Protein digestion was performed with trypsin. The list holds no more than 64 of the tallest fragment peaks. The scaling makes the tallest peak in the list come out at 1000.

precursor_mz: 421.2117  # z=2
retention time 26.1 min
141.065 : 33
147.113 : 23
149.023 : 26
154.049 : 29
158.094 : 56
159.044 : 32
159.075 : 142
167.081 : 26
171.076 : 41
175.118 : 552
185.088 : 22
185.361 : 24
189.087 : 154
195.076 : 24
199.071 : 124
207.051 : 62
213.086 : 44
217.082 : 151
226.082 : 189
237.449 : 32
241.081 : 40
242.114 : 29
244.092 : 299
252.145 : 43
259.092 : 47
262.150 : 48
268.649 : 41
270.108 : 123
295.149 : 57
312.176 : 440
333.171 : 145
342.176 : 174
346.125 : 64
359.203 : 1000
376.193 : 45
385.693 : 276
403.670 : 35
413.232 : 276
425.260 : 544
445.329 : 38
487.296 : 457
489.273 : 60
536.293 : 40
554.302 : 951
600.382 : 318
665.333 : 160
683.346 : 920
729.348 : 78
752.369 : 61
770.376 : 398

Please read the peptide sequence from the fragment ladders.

A precursor at m/z 421.2117 with charge 2+ means a neutral mass of 840.409 Da.

We read the y series from the C-terminus, starting from water plus a proton (19.018):
y1 175.118: +156.100 = R
y2 312.176: +137.058 = H
y3 425.260: +113.084 = L/I
y4 554.302: +129.042 = E
y5 683.346: +129.044 = E
y6 770.376: +87.030 = S
Remainder from the last y ion to MH+: 71.04 = A

matched_peptide = ASEEIHR; calculated_mass = 840.409 Da. Note that the steps do not separate L from I.

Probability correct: 99%
Annotation:
* 554.302 = y4
* 683.346 = y5
* 175.118 = y1
* 425.260 = y3
* 312.176 = y2
* 770.376 = y6
* 385.693 = y6++
* 342.176 = y5++
* 665.333 = y5-H2O
* 189.087 = SE-CO internal
* 217.082 = SE internal
* 333.171 = y5-H2O++
* 159.075 = b2
* 199.071 = SE-H2O internal
* 270.108 = b3-H2O
* 346.125 = SEE internal
* 752.369 = y6-H2O
* 295.149 = y2-NH3
* 158.094 = y1-NH3
* 259.092 = EE internal
* 268.649 = y4-H2O++
* 536.293 = y4-H2O
* 241.081 = EE-H2O internal
* 141.065 = b2-H2O